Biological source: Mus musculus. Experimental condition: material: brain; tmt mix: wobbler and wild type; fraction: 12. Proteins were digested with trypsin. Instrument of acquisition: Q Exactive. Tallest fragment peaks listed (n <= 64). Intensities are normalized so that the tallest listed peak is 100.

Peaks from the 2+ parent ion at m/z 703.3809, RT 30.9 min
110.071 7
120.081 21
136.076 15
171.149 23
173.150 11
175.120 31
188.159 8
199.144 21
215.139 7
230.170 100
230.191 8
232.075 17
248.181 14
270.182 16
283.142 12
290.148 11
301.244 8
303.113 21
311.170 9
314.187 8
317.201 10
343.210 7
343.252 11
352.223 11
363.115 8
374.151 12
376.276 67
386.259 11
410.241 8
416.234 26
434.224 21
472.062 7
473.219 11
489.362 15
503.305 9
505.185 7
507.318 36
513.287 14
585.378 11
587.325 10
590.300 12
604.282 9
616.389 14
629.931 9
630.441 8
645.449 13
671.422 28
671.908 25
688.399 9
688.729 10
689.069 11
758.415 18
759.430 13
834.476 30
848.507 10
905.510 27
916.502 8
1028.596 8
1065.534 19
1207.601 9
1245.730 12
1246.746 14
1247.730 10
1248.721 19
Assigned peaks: 376.276 y1 +K(+229.16); 507.318 y2 +M; 834.476 y5 +MPV; 905.510 y6 +A; 1065.534 y7 +C(+57.02); 1207.601 y9 +AA; 199.144 b2 +VV; 270.182 b3 +A; 171.149 a2; 303.113 AAC(+57.02) internal; 363.115 C(+57.02)AM internal; 374.151 AAC(+57.02)A internal; 230.170 tag ion
Candidates:
- VVAAC(+57.02)AMPVMK(+229.16) | 0.99
Modifications: carbamidomethylation on C5 and a TMT 6/10/11-plex tag on K11; Formula: C58[13C]4H109N14[15N]O15S3; Cleavages seen: 7 of 10; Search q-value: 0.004; Protein match: NADH-ubiquinone oxidoreductase 75 kDa subunit, mitochondrial (Ndufs1, Q91VD9); Position in protein: 88-98; Protein's organism: Mus musculus; Neutral mass: 1404.747 Da